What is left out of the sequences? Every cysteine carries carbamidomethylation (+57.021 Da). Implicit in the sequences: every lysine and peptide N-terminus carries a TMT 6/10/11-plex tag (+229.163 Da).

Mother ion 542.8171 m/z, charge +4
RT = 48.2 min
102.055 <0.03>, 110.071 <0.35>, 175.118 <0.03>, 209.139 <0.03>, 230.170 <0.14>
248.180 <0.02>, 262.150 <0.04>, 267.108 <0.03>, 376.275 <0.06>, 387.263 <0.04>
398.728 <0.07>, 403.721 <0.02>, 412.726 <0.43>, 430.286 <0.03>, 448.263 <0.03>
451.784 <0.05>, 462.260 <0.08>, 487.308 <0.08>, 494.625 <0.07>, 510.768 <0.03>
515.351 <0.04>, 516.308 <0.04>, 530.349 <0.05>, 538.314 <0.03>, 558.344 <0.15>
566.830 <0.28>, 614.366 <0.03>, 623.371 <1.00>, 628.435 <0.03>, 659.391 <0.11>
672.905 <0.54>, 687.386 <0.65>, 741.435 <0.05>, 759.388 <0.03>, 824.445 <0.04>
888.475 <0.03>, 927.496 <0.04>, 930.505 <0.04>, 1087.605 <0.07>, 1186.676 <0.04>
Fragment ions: y1 +K 376.275, y4++ +QLR 387.263, y5++ +E 451.784, y6++ +E 516.308, y7++ +T 566.830, y8++ +L 623.371, y9++ +V 672.905, y10++ +H 741.435, y10+++ 494.625, b2 +SL 430.286, b3 +G 487.308, b4 +A 558.344, b5 +E 687.386, b6 +H 824.445, b6++ 412.726, b7++ +V 462.260, y2-NH3 515.351, y3-NH3 628.435, y8-H2O++ 614.366, b6-H2O++ 403.721, b14-NH3++ 888.475, a4 530.349, a5 659.391, precursor-H2O++++ 538.314, int EH 267.108, immonium E 102.055, immonium H 110.071, intact tag 230.170
Top candidate: SLGAEHVLTEEQLRK (very high)
Modified residues: only the fixed ones | Theoretical neutral mass: 2167.2367 Da | Mass error: +1.2 ppm | Matched intensity: 90% | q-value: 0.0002 | Species: Felis catus | Residues whose order the peaks leave open: S1-L2, Q12-R14

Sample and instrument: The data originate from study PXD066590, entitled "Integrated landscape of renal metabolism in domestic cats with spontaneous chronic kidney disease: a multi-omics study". Sampled organism(s): Felis catus. Proteolytic enzyme: trypsin. Measurements were performed with Orbitrap Fusion Lumos as the instrument.